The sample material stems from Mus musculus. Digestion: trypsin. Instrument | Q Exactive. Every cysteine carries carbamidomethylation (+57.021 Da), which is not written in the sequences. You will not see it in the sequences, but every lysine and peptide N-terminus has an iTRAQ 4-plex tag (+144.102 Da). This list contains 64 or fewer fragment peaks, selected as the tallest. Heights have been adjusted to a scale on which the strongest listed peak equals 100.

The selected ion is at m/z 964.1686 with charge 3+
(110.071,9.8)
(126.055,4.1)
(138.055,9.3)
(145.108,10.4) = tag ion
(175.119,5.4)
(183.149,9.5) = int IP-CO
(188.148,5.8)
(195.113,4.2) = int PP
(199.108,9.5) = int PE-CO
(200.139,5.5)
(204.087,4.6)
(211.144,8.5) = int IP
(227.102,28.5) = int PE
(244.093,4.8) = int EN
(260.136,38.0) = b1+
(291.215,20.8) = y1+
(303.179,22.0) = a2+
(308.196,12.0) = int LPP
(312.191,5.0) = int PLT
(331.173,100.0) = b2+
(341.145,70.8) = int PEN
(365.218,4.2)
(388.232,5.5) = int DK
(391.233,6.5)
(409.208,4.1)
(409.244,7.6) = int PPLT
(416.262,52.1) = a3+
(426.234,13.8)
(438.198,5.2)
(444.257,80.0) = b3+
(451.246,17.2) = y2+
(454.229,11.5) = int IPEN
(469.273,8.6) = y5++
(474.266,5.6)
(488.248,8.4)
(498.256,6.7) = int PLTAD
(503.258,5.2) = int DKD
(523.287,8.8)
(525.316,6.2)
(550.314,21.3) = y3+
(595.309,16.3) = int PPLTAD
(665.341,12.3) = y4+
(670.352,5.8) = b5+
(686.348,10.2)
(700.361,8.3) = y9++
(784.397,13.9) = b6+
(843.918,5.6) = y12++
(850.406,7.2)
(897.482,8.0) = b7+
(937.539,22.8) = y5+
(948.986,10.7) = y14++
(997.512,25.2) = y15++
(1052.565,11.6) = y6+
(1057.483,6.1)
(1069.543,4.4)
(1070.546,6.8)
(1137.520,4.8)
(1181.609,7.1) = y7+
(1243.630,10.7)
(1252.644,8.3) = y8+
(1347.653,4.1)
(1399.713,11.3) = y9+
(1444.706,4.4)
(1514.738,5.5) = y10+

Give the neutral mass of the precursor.
2889.484 Da, where the mass equals 3 times (m/z − 1.00728).

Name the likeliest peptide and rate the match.
DAIPENLPPLTADFAEDKDVCK
How sure: near certain

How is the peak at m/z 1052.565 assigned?
m/z 1052.565 = y6+; the last 6 residues (DKDVCK), charge 1+.

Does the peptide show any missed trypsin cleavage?
The number of missed sites is 1: after K18.

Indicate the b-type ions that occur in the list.
b1, b2, b3, b5, b6 and b7.